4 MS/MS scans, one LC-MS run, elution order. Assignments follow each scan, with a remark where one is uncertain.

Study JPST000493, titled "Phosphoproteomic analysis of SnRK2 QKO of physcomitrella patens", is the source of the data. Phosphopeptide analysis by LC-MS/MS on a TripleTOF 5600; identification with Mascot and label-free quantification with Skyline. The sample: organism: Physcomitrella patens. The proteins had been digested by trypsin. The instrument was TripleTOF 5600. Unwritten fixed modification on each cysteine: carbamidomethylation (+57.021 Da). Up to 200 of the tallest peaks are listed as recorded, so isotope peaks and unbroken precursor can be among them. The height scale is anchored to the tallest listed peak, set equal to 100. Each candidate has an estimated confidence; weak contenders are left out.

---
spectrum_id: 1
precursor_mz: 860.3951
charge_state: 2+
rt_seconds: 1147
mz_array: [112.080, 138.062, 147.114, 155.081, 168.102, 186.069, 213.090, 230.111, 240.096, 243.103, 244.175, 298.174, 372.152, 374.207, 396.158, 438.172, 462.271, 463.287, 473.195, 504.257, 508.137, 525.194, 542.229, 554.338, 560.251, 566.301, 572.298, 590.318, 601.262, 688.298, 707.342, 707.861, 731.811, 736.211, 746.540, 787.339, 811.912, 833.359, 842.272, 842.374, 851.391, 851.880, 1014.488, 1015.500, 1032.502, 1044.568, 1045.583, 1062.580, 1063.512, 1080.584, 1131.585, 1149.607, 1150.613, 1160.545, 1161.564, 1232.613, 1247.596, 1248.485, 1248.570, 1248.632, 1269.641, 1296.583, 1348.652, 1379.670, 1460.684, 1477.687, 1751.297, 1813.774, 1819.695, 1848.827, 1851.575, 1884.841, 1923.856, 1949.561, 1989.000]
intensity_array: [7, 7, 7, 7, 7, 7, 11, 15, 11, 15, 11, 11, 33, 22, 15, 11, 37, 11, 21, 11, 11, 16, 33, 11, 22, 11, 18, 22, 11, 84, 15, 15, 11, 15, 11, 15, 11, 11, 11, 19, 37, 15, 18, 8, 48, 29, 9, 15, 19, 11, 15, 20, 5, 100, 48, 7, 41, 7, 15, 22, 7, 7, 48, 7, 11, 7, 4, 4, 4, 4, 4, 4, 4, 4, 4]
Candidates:
#1 GGQETSPYLVSSSS[Phospho]LK	50%
#2 GGQETSPYLVSSS[Phospho]SLK	25%
#3 GGQETSPYLVSS[Phospho]SSLK	20%
Too few site-determining ions to place the modification firmly.
Peak labels (top candidate): 688.298 -> y6 | 1032.502 -> b10 | 1348.652 -> y12 | 1247.596 -> y11 | 851.391 -> precursor-H2O++ | 372.152 -> b4 | 374.207 -> int PYL | 590.318 -> y6-H3PO4 | 1063.512 -> y9 | 1014.488 -> b10-H2O | 1062.580 -> y10-H3PO4 | 851.880 -> precursor-NH3++ | 601.262 -> y5 | 1015.500 -> b10-H2O isotope | 147.114 -> y1 | 1477.687 -> y13

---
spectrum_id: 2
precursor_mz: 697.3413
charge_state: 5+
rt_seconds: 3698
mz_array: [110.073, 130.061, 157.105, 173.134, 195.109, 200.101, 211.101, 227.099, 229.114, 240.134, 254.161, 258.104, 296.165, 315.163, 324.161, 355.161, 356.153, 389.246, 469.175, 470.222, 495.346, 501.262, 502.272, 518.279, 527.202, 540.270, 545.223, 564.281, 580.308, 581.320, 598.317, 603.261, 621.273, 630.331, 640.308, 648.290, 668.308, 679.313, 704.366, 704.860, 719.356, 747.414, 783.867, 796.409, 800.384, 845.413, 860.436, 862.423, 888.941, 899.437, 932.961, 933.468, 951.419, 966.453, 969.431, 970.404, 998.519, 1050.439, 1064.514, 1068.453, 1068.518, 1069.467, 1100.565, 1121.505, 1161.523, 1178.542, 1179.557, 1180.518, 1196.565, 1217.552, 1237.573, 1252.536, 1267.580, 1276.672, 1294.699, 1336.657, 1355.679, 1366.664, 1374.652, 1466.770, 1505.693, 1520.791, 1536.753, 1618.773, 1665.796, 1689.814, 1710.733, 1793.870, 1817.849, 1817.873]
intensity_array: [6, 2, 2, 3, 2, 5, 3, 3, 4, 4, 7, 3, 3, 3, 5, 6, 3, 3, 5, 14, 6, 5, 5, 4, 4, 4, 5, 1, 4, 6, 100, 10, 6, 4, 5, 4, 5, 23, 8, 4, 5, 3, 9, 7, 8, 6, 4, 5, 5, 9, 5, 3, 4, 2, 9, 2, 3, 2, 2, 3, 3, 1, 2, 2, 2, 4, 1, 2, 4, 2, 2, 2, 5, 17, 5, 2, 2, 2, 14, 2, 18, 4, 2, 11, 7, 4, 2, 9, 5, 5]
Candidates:
#1 RPLKPSRS[Phospho]DAADMLAQVESNHTVVSDPPEQK	55%
#2 RPLKPS[Phospho]RSDAADMLAQVESNHTVVSDPPEQK	45%
Too few site-determining ions to place the modification firmly.
Peak labels (top candidate): 598.317 -> y5 | 679.313 -> b12-NH3++ | 1505.693 -> b13 | 1276.672 -> b12-H3PO4 | 1374.652 -> b12 | 1618.773 -> b14 | 783.867 -> y14++ | 1793.870 -> y16 | 899.437 -> y8 | 800.384 -> y7 | 704.366 -> b13-H3PO4++ | 1665.796 -> y15 | 254.161 -> b2 | 796.409 -> b15-H3PO4++ | 355.161 -> int PEQ | 110.073 -> immonium H | 581.320 -> b11-H3PO4++ | 845.413 -> b15++ | 495.346 -> b4 | 501.262 -> y4 | 932.961 -> y17++ | 200.101 -> int AQ | 719.356 -> y13++ | 888.941 -> y16-NH3++ | 1817.873 -> b16 | 1520.791 -> b14-H3PO4 | 540.270 -> b14+++ | 580.308 -> y5-H2O | 860.436 -> b16-H3PO4++ | 1689.814 -> b15 | 933.468 -> y17++ isotope | 998.519 -> y9 | 1336.657 -> b25-H3PO4++

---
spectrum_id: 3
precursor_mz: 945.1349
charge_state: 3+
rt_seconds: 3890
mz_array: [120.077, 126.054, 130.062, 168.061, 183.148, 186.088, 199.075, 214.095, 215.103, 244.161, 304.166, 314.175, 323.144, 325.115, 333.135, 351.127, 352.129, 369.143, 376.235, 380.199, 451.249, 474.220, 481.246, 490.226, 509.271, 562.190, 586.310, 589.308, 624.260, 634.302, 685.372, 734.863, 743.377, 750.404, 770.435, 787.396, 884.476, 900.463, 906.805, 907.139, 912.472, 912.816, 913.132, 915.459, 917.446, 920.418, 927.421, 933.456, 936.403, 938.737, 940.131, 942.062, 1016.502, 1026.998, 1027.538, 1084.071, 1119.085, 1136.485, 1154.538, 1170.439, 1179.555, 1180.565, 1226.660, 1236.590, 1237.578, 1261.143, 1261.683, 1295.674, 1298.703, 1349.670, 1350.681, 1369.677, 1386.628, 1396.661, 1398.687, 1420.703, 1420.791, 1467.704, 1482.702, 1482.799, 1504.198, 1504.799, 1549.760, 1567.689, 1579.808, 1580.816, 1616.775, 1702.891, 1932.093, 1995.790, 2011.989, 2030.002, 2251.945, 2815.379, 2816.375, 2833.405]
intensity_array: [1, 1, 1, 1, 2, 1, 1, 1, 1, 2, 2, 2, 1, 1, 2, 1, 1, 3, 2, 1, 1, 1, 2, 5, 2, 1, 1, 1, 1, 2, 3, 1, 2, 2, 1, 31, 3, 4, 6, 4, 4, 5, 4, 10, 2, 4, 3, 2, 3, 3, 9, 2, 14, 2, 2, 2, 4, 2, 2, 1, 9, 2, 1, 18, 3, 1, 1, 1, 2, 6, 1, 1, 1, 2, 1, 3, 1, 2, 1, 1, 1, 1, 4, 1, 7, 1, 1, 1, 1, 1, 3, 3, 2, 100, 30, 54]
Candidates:
#1 QS[Phospho]STLALRPHLEALGYTQPTVGEER	40%
#2 QSS[Phospho]TLALRPHLEALGYTQPTVGEER	40%
#3 QSST[Phospho]LALRPHLEALGYTQPTVGEER	20%
Too few site-determining ions to place the modification firmly.
Peak labels (top candidate): 2833.405 -> precursor | 787.396 -> y7 | 1236.590 -> y11 | 1016.502 -> y9 | 915.459 -> y8 | 1179.555 -> y10 | 1579.808 -> b14-H2O | 1349.670 -> y12 | 490.226 -> y4 | 920.418 -> b8-NH3 | 912.472 -> precursor-H3PO4+++ | 1119.085 -> y20++ | 900.463 -> y16++ | 1549.760 -> y14 | 2030.002 -> b18-NH3 | 1420.703 -> y13 | 304.166 -> y2 | 1467.704 -> b13-NH3 | 634.302 -> b11-NH3++ | 1396.661 -> b12-NH3 | 1154.538 -> b10-NH3 | 1180.565 -> y10 isotope | 1580.816 -> b14-H2O isotope | 1261.143 -> y23-NH3++ | 1350.681 -> y12 isotope

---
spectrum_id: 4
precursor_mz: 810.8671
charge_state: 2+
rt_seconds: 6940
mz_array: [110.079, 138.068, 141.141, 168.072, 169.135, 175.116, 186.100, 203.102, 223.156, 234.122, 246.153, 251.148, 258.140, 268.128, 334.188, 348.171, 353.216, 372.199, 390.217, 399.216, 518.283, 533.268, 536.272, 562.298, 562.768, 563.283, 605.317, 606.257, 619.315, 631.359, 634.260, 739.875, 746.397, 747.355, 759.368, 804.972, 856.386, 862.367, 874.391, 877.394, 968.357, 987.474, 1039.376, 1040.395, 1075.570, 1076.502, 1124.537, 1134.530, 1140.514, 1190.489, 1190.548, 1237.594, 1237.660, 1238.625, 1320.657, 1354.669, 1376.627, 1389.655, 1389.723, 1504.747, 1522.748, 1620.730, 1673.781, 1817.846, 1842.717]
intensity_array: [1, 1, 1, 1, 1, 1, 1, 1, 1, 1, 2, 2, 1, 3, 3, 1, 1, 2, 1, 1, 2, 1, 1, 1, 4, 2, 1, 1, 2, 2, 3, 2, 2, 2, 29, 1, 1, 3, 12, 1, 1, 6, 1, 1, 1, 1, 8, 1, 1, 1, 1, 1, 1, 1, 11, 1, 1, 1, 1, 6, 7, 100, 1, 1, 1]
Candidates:
#1 TTT[Phospho]IHIDPETGEAR	50%
#2 T[Phospho]TTIHIDPETGEAR	30%
#3 TT[Phospho]TIHIDPETGEAR	15%
Too few site-determining ions to place the modification firmly.
Peak labels (top candidate): 1620.730 -> precursor | 759.368 -> y7 | 874.391 -> y8 | 1320.657 -> y12-H3PO4 | 1124.537 -> y10 | 987.474 -> y9 | 562.768 -> y10++ | 862.367 -> b7 | 634.260 -> b5 | 747.355 -> b6 | 246.153 -> y2 | 619.315 -> y11++ | 399.216 -> b4-H3PO4 | 533.268 -> y5 | 536.272 -> b5-H3PO4 | 1237.594 -> y11 | 175.116 -> y1 | 203.102 -> b2 | 856.386 -> y8-H2O